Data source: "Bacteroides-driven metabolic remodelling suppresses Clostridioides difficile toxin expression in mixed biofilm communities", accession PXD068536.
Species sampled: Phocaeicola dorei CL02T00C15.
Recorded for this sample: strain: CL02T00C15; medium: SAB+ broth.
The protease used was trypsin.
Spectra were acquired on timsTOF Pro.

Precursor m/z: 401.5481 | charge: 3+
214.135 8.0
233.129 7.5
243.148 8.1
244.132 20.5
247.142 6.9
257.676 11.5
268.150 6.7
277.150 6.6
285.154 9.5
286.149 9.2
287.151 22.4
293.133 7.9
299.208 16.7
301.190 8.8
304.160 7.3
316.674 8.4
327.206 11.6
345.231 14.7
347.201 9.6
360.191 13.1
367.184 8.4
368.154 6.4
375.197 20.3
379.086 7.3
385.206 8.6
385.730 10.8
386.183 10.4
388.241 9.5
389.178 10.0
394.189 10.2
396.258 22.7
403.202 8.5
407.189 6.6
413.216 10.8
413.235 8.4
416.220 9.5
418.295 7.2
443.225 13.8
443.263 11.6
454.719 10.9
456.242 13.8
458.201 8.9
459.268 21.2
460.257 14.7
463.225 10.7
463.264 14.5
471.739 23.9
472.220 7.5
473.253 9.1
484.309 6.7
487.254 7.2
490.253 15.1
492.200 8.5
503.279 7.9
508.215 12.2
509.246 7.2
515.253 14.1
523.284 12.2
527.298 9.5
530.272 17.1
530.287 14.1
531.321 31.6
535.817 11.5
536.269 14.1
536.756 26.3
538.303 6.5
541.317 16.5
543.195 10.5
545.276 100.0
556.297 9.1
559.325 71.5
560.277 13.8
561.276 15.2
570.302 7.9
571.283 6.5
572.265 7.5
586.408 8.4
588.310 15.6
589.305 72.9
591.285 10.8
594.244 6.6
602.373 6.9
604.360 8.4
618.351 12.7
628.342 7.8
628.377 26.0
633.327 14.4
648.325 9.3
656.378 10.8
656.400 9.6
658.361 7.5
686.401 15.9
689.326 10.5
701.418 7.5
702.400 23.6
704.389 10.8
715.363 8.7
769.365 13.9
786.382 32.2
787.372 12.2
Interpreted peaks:
- 304.160: y2
- 375.197: y3
- 560.277: y5
- 689.326: y6
- 786.382: y7
- 471.739: y8^2+
- 545.276: y9^2+
- 286.149: y2-H2O
- 472.220: y4-NH3
- 463.225: y8-NH3^2+
- 536.269: y9-H2O^2+
- 536.756: y9-NH3^2+
- 243.148: b2-H2O
- 530.272: int. FRPE
Suggested sequence: IFRPEANAER - very strong
Calculated monoisotopic mass: 1201.6204 Da | Error: +1.7 ppm | Measured neutral mass: 1201.622 Da | Residues whose order the peaks leave open: A6-N7, E9-R10